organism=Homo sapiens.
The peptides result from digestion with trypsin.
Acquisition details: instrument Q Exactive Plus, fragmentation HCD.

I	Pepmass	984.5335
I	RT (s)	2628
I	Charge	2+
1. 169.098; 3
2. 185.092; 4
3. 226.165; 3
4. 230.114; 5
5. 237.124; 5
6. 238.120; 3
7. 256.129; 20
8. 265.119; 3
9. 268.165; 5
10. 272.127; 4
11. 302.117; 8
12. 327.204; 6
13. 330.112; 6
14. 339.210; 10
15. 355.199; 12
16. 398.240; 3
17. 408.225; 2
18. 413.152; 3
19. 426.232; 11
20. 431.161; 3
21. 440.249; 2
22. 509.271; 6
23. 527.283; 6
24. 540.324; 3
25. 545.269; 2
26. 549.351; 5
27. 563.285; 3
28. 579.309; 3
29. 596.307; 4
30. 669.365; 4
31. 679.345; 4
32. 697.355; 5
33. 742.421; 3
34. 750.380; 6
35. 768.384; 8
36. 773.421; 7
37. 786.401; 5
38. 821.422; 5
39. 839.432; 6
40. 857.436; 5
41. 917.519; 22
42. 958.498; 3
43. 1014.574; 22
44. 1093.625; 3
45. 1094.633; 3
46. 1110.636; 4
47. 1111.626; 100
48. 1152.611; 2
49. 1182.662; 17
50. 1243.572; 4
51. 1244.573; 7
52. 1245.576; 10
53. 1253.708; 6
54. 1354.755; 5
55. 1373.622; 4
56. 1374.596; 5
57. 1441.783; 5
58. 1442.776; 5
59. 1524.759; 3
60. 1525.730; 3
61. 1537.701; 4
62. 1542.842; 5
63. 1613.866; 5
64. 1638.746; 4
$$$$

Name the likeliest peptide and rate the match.
  SPAVATSTAAPPPPSSPLPSK[+8.0142] (almost certain)

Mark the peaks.
* 169.10 = int PA
* 185.09 = b2
* 238.12 = b3-H2O
* 256.13 = b3
* 268.17 = int PAV
* 272.13 = int PSS
* 327.20 = a4
* 339.21 = y3
* 355.20 = b4
* 398.24 = a5
* 408.23 = b5-H2O
* 426.23 = b5
* 440.25 = int PAVAT
* 509.27 = b6-H2O
* 527.28 = b6
* 549.35 = y5
* 563.29 = int PPPPSS
* 596.31 = b7-H2O
* 669.37 = y14-NH3 2+
* 697.36 = b8-H2O
* 768.38 = b9-H2O
* 786.40 = b9
* 839.43 = b10-H2O
* 857.44 = b10
* 917.52 = y9
* 1014.57 = y10
* 1093.63 = y11-H2O
* 1094.63 = y11-H2O iso1
* 1111.63 = y11
* 1182.66 = y12
* 1253.71 = y13
* 1354.76 = y14
* 1441.78 = y15
* 1442.78 = y15 iso1
* 1542.84 = y16
* 1613.87 = y17

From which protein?
Ubiquitin-associated protein 2-like (UBAP2L, Q14157), residues 439 to 459.

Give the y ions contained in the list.
y3, y5, y9, y10, y11, y12, y13, y14, y15, y16 and y17.

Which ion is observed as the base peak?
m/z 1111.626: y11, the last 11 residues (PPPPSSPLPSK), charge 1+.

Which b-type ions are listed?
b2, b3, b4, b5, b6, b9 and b10.